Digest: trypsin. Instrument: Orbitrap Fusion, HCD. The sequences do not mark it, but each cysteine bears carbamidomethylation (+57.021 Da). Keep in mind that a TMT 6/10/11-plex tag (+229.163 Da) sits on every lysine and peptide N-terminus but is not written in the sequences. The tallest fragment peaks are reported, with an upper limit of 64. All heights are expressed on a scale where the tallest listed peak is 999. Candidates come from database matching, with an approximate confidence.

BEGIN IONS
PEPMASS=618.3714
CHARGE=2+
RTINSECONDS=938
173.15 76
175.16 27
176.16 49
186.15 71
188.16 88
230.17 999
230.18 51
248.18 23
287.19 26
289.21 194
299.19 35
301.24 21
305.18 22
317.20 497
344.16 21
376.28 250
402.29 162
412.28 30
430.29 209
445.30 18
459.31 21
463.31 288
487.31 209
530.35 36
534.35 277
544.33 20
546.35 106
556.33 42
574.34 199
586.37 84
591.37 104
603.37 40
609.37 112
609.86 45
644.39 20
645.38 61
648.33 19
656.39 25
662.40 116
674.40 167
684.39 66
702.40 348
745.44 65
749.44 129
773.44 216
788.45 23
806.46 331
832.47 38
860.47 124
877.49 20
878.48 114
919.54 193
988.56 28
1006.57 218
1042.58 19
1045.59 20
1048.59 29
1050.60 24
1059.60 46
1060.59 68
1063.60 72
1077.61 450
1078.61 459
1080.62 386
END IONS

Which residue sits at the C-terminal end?
Residue: lysine (K).

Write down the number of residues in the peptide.
Peptide length = 8 residues.

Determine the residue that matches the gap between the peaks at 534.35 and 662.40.
The gap amounts to 128.05; the matching residue is glutamine (Q) at residue mass 128.06.

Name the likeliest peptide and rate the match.
SLGSQASK [99%]

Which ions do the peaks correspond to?
* 230.17 = intact tag
* 289.21 = a1
* 317.20 = b1
* 344.16 = internal GSQA
* 376.28 = y1
* 402.29 = a2
* 412.28 = b2-H2O
* 430.29 = b2
* 445.30 = y2-H2O
* 459.31 = a3
* 463.31 = y2
* 487.31 = b3
* 534.35 = y3
* 546.35 = a4
* 556.33 = b4-H2O
* 574.34 = b4
* 609.37 = precursor-H2O++
* 609.86 = precursor-NH3++
* 644.39 = y4-H2O
* 645.38 = y4-NH3
* 662.40 = y4
* 674.40 = a5
* 684.39 = b5-H2O
* 702.40 = b5
* 745.44 = a6
* 749.44 = y5
* 773.44 = b6
* 788.45 = y6-H2O
* 806.46 = y6
* 832.47 = a7
* 860.47 = b7
* 919.54 = y7

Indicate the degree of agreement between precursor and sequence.
The calculated value is m/z 618.3716, and the resulting error is -0.4 ppm.

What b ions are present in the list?
b1, b2, b3, b4, b5, b6 and b7.